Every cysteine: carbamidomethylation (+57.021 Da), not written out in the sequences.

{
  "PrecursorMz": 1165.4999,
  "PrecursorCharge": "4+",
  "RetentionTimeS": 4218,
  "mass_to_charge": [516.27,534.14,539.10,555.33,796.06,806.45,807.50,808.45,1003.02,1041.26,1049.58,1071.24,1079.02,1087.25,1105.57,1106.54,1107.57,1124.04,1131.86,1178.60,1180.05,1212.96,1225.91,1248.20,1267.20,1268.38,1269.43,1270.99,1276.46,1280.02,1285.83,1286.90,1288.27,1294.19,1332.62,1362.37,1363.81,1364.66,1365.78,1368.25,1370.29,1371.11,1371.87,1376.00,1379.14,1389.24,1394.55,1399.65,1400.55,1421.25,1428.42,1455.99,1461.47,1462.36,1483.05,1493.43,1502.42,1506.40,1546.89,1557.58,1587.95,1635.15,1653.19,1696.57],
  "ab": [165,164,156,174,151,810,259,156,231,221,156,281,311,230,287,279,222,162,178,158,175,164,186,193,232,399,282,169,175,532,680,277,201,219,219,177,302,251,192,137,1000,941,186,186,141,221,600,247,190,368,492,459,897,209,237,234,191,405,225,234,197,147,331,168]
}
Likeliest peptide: MFTTAPDQVDKEDEDFQESNKMHSMNGFMYGNQPGLTMCK (90%)
Mods: only the fixed ones
Calculated monoisotopic mass: 4657.9627 Da
Precursor error: +1.7 ppm
Intensity explained: 23%
Cleavages seen: 9 of 39
Protein's organism: Homo sapiens
Precursor neutral mass: 4657.970 Da
Peak annotations:
806.45,y7
1105.57,y10
1399.65,y12
1267.20,y22++
1370.29,y35+++
1363.81,b12
1294.19,b22++
1557.58,b27++
1696.57,b29++
807.50,y7 iso1
1364.66,b12 iso1
1400.55,y12 iso1

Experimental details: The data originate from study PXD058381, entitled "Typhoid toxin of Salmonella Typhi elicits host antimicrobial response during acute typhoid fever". This sample is of Homo sapiens origin. Experimental condition: material: blood plasma, immunodepleted of 14 abundant proteins. enzyme=trypsin. Recorded with CID fragmentation (instrument: LTQ Orbitrap Elite). Fragment m/z values are accurate only to about 0.5.